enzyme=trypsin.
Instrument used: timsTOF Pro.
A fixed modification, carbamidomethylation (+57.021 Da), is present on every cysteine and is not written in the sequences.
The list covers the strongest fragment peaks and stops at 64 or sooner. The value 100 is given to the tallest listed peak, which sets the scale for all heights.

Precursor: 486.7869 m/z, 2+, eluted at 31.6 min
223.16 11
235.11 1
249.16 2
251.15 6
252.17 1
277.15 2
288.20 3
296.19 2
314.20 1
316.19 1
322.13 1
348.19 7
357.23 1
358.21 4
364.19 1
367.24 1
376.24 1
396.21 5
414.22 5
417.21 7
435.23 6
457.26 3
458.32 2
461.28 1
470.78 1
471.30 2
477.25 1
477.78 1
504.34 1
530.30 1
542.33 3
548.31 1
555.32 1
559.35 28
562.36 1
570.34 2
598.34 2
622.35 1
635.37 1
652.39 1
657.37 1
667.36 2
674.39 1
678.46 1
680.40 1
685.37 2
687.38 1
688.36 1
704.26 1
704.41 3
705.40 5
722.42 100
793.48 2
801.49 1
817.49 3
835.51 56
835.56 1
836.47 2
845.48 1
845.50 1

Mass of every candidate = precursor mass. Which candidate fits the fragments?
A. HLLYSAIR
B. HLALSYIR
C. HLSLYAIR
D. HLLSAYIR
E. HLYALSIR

Candidate E, HLYALSIR.

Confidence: 0.99
Fragment matches: y2 at 288.20 | y5 at 559.35 | y6 at 722.42 | y7 at 835.51 | b2 at 251.15 | b3 at 414.22 | b5 at 598.34 | b6 at 685.37 | y3-H2O at 357.23 | y3-NH3 at 358.21 | y4-NH3 at 471.30 | y5-NH3 at 542.33 | y6-H2O at 704.41 | y6-NH3 at 705.40 | y7-H2O at 817.49 | b3-H2O at 396.21 | b6-H2O at 667.36 | a2 at 223.16 | a5 at 570.34 | a6 at 657.37 | prec-H2O²⁺ at 477.78 | internal YA at 235.11 | internal LY-CO at 249.16 | internal LY at 277.15 | internal LYA at 348.19 | internal YALS at 435.23 | internal LYAL at 461.28